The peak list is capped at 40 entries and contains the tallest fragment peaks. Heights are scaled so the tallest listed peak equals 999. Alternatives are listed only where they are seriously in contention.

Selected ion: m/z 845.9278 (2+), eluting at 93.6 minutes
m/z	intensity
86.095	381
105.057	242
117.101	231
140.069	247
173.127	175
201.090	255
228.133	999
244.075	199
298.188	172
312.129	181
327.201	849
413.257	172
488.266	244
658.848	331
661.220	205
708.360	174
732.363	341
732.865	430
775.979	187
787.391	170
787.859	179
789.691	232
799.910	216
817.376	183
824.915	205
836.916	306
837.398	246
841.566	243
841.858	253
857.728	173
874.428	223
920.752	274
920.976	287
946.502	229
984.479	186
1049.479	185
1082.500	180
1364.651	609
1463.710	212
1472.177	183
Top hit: no confident match
Neutral mass: 1689.841 Da

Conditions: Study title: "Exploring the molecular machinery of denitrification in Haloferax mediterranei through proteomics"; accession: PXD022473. The sample was sourced from Haloferax mediterranei ATCC 33500. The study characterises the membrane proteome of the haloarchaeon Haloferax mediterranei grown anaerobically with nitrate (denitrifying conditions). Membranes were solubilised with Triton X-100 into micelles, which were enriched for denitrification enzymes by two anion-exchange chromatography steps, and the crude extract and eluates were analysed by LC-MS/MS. Sample details: strain: R-4 (ATCC 33500); material: membrane fraction (detergent micelles); genotype: wild type; treatment: anaerobic with 50 mM nitrate (denitrifying); time: 6 days anaerobic incubation; medium: 20% salt water with 0.5% yeast extract; extract: Triton X-100 solubilised membrane proteins; method: reversed-phase peptide LC, positive ESI QTOF, Auto MS/MS. Proteolysis: trypsin. Fragmented by CID.